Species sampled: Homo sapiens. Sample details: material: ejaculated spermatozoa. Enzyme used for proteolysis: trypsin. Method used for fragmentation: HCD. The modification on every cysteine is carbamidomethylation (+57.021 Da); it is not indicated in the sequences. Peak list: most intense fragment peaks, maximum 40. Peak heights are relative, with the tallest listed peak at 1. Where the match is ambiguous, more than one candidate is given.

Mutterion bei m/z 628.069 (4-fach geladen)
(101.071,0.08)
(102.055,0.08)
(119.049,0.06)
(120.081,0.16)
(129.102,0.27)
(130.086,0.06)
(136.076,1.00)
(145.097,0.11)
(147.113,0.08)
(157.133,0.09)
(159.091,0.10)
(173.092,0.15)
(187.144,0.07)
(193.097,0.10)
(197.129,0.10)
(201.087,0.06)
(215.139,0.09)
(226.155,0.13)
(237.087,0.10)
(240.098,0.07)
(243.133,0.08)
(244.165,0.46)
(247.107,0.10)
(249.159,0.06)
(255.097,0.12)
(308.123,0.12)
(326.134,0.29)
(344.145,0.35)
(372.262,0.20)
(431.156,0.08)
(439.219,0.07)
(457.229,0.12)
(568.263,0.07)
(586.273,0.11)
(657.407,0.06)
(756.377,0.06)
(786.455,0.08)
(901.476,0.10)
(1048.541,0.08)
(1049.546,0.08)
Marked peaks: [(147.113, "y1 +K"), (244.165, "y2 +P"), (372.262, "y3 +K"), (657.407, "y5 +WV"), (786.455, "y6 +E"), (901.476, "y7 +D"), (1048.541, "y8 +F"), (344.145, "b3 +(ac)-ETA"), (457.229, "b4 +I"), (586.273, "b5 +E"), (756.377, "b7 +LG"), (129.102, "y1-H2O"), (130.086, "y1-NH3"), (226.155, "y2-H2O"), (255.097, "b2-H2O"), (326.134, "b3-H2O"), (439.219, "b4-H2O"), (568.263, "b5-H2O"), (145.097, "TA-CO internal"), (173.092, "TA internal"), (187.144, "LT-CO internal"), (197.129, "LT-H2O internal"), (201.087, "AE internal"), (215.139, "LT internal"), (243.133, "IE internal"), (431.156, "DEW internal"), (101.071, "Q immonium"), (102.055, "E immonium"), (120.081, "F immonium"), (136.076, "Y immonium"), (159.091, "W immonium"), (1049.546, "y8 13C")]
Hits:
1) (ac)-ETAIELGYLTAEQFDEWVKPK: 99%
Modifications: acetylation on the N-terminus
Chemical formula: C116H173N25O37
Monoisotopic mass: 2508.2424 Da
Share of listed intensity explained: 88%
Bonds covered: 11 of 20
Source protein: Fumarate hydratase, mitochondrial (FH, P07954)